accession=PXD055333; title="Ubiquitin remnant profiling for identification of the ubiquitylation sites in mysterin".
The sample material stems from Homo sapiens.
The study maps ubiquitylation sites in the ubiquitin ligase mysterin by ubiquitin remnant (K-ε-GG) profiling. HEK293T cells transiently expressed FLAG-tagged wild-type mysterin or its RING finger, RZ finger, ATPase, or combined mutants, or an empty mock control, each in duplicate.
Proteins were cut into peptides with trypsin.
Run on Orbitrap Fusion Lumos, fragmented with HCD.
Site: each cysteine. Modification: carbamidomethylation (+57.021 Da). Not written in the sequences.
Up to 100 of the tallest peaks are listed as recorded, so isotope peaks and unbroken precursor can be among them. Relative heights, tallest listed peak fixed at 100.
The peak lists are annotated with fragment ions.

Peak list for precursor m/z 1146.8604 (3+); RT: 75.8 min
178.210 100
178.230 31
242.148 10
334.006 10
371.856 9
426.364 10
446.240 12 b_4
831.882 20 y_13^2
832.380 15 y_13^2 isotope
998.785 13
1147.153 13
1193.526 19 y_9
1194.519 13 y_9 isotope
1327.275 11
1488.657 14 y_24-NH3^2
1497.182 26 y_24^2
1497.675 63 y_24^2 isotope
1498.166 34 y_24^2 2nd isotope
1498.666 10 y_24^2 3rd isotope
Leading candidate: FGIQPCSICLGDAK(gg)DPVCLPCDHVHCLR (confidence 60%)
Precursor neutral mass: 3437.559 Da